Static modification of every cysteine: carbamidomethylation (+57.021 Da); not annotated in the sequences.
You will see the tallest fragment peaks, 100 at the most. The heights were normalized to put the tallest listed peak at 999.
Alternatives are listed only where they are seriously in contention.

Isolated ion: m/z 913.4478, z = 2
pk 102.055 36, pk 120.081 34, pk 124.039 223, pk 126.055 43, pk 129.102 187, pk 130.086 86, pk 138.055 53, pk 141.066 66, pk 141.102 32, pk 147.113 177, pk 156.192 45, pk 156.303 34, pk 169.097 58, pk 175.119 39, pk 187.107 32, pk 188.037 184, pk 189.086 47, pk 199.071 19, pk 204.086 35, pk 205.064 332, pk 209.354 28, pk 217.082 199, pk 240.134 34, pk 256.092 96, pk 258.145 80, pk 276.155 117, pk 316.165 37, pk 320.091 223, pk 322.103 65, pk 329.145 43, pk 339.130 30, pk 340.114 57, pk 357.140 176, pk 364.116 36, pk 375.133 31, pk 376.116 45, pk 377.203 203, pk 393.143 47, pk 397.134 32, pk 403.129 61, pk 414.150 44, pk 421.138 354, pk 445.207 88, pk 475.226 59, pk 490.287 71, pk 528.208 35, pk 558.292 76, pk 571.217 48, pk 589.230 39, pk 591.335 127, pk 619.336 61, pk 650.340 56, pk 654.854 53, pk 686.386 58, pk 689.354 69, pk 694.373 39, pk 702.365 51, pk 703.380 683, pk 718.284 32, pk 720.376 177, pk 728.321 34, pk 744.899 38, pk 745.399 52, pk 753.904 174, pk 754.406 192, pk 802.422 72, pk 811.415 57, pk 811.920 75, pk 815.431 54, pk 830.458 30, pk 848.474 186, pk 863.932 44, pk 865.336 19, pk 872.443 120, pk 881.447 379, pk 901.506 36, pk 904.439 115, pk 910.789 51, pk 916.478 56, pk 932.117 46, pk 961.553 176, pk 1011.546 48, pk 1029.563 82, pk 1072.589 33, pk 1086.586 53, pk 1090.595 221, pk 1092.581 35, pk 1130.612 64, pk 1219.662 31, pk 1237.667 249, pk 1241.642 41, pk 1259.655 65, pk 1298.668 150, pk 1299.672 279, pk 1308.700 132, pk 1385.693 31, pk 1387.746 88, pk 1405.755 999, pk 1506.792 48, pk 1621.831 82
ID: GM[+15.9949]DTPAFELKETLTEK
Confidence in the match: high
Other candidates: n/a
Elemental formula: C79H128N18O29S | Monoisotopic mass: 1824.8815 Da | Explained intensity: 74% | Bonds covered: 14 of 15 | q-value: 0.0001 | Protein: Histidine--tRNA ligase, mitochondrial (HARS2, P49590) | Residues: 92-107 | Taxon: Homo sapiens
Marked peaks:
1405.755	y12
703.380	y12²⁺
881.447	precursor-CH4SO²⁺
421.138	b4
205.064	b2
1237.667	y10
320.091	b3
1090.595	y9
377.203	y3
217.082	int DT
754.406	y13²⁺+i
129.102	y1-H2O
848.474	y7
147.113	y1
720.376	y6
357.140	b4-CH4SO
961.553	y8
753.904	y13²⁺
1308.700	y11
591.335	y5
276.155	y2
904.439	precursor-H2O²⁺
256.092	b3-CH4SO
1387.746	y12-H2O
445.207	int PAFE
130.086	y1-NH3
1621.831	y14
258.145	y2-H2O
558.292	int PAFEL
811.920	y14²⁺+i
490.287	y4
141.066	b2-CH4SO
619.336	y10²⁺
403.129	b4-H2O
169.097	int PA
686.386	int PAFELK
811.415	y14²⁺
654.854	y11²⁺
745.399	y13-H2O²⁺+i
702.365	y6-H2O
1506.792	y13
571.217	b6-H2O
189.086	int DT-CO
393.143	a4
589.230	b6
694.373	y12-H2O²⁺
744.899	y13-H2O²⁺
316.165	int PAF
102.055	immonium E
364.116	int M[+15.9949]DT
120.081	immonium F
1072.589	y9-H2O
141.102	int PA-CO
718.284	b7-H2O
1219.662	y10-H2O
1385.693	b13-CH4SO
830.458	y7-H2O
199.071	int DT-H2O
865.336	b8

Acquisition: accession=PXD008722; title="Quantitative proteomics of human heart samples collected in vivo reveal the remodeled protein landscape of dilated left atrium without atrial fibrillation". The sample analysed here came from Homo sapiens. Protease: trypsin. Instrument: Q Exactive; fragmentation: HCD.